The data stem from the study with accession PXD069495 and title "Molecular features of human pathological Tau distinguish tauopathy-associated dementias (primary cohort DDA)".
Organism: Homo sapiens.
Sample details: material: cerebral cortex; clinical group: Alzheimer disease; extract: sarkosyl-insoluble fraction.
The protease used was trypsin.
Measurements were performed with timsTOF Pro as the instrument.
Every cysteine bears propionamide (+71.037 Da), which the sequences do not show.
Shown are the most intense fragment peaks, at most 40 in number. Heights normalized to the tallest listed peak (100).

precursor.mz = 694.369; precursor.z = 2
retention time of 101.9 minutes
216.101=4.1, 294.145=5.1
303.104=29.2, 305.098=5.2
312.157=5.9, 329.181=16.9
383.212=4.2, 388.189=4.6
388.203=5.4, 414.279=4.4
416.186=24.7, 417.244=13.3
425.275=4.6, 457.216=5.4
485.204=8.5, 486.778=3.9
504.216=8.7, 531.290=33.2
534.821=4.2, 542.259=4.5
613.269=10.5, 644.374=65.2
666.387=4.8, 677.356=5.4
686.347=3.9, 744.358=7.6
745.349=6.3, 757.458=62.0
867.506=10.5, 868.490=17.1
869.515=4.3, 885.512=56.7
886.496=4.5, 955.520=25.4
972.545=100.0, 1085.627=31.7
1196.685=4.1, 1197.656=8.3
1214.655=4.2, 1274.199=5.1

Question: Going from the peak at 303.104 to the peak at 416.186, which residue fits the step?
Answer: For a gap of 113.082, the match is leucine or isoleucine (L/I), with residue mass 113.084.

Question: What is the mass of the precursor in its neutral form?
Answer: Neutral mass: 1386.723 Da; formula: (m/z − 1.00728) × 2.

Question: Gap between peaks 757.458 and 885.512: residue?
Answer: gap=128.054; residue=glutamine (Q); residue mass=128.059

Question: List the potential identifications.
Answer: (ac)-MELSQLLNEIR, 0.99

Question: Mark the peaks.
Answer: 417.244 y3 +EIR | 531.290 y4 +N | 644.374 y5 +L | 757.458 y6 +L | 885.512 y7 +Q | 972.545 y8 +S | 486.778 y8²⁺ | 1085.627 y9 +L | 1214.655 y10 +E | 303.104 b2 +(ac)-ME | 416.186 b3 +L | 744.358 b6 +SQL | 867.506 y7-H2O | 868.490 y7-NH3 | 955.520 y8-NH3 | 1196.685 y10-H2O | 1197.656 y10-NH3 | 485.204 b4-H2O | 613.269 b5-H2O | 388.189 a3 | 329.181 LSQ internal

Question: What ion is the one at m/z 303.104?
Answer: m/z 303.104 corresponds to b2, i.e. the first 2 residues (ME), charge 1+.

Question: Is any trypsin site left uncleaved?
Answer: Zero.